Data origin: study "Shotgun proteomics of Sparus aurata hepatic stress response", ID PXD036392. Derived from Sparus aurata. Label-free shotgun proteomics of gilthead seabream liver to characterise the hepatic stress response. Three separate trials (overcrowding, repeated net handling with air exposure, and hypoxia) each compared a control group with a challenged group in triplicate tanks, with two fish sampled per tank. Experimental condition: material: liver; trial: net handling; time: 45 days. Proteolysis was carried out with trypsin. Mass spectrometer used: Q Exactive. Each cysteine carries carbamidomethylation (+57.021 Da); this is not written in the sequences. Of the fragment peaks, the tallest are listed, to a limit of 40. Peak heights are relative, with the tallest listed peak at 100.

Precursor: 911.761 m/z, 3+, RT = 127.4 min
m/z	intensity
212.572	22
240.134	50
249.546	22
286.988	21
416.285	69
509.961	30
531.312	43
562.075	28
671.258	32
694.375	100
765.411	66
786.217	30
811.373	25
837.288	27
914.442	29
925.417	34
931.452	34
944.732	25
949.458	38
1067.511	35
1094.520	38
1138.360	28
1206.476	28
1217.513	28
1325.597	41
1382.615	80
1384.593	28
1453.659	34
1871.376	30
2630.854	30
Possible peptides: {"YTSGPGATTIYPAAGGSDDWAYDLGVK": 0.90}
PTMs: none; Calculated mass: 2732.2606 Da; Intensity explained: 55%; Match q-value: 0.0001; Protein's organism: Sparus aurata; Order taken from the database: Y1-I10, P12-A13, G16-W20, L24-K27
Labelled peaks: 694.375 = y6 | 1382.615 = y13 | 416.285 = y4 | 765.411 = y7 | 240.134 = internal PAA | 531.312 = y5 | 1325.597 = y12 | 1094.520 = b11-H2O | 949.458 = b10 | 1453.659 = y14 | 931.452 = b10-H2O | 811.373 = y16^2